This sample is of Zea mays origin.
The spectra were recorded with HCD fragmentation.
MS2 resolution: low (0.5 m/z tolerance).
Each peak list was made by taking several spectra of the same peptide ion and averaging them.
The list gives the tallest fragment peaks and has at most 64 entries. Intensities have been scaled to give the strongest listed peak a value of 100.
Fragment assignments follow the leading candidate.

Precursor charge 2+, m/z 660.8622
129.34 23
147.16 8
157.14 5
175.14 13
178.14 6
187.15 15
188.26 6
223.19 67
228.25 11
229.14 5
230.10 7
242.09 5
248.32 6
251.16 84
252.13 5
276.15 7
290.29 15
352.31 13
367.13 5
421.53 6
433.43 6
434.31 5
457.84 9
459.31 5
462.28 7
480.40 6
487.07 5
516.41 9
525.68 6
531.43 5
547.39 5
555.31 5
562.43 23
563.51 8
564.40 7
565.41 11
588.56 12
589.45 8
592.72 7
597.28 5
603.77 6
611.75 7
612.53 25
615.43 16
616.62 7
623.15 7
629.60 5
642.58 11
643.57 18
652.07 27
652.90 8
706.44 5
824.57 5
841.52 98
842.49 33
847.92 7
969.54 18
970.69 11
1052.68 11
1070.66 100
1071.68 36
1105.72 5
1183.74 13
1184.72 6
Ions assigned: y(1)-H2O 157.14, y(1) 175.14, a(2) 223.19, b(2) 251.16, b(3) 352.31, y(7)^2 421.53, y(3) 459.31, b(4)-H2O 462.28, b(4) 480.40, y(4) 516.41, y(5) 615.43, y(5) M+1 616.62, p-H2O^2 652.07, b(6) 706.44, y(7)-NH3 824.57, y(7) 841.52, y(7) M+1 842.49, y(8) 969.54, y(8) M+1 970.69, y(9)-H2O 1052.68, y(9) 1070.66, y(9) M+1 1071.68, y(10) 1183.74, y(10) M+1 1184.72
Peptide call: HLTKPEVGHFR
Estimated confidence: 99%
Theoretical neutral mass: 1319.7099 Da
Cleavages seen: 8 of 10